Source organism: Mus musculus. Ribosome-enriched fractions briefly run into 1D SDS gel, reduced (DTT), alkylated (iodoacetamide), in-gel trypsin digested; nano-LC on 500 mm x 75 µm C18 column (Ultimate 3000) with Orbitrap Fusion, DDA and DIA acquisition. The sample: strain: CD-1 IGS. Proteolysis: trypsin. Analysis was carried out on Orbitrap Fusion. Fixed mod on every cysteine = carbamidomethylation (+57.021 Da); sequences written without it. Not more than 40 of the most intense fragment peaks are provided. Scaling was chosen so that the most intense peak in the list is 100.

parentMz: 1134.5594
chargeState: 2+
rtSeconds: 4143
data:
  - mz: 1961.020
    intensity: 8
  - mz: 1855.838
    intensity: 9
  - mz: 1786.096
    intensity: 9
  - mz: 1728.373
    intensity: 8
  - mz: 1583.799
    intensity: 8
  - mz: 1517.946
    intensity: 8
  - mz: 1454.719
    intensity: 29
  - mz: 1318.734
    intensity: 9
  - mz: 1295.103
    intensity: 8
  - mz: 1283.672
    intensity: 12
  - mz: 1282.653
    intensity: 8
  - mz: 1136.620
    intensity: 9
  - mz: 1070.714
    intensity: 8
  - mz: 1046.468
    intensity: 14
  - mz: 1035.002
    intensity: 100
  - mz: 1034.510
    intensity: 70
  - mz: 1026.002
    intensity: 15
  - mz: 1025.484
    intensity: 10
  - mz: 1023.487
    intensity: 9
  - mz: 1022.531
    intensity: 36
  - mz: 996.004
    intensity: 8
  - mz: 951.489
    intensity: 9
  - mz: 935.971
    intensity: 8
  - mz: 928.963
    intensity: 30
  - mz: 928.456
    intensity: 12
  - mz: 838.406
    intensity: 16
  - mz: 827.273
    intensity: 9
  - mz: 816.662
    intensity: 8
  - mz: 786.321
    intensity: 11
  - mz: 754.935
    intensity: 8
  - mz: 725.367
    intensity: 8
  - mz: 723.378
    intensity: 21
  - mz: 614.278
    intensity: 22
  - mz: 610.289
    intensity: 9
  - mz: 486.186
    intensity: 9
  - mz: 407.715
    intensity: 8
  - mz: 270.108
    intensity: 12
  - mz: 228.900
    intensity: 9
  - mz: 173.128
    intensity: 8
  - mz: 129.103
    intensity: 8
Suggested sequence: SIPDGSEKGDFIALDLGGSSFR (90%)
Modifications: none
Precursor mass error: -1.2 ppm
Intensity explained: 61%
Species: Mus musculus
Precursor neutral mass: 2267.104 Da
Order taken from the database: S1-I2, P3-D4, G5-K8, G9-I12, G17-R22
Ion assignments: a2 173.128, int. PDG 270.108, int. PDGSE 486.186, y6 610.289, int. PDGSEK 614.278, y7 723.378, y8 838.406, y18²⁺ 928.456, y9 951.489, y10 1022.531, y20-H2O²⁺ 1025.484, y20-NH3²⁺ 1026.002, y20²⁺ 1034.510, y20²⁺ iso1 1035.002, y14 1454.719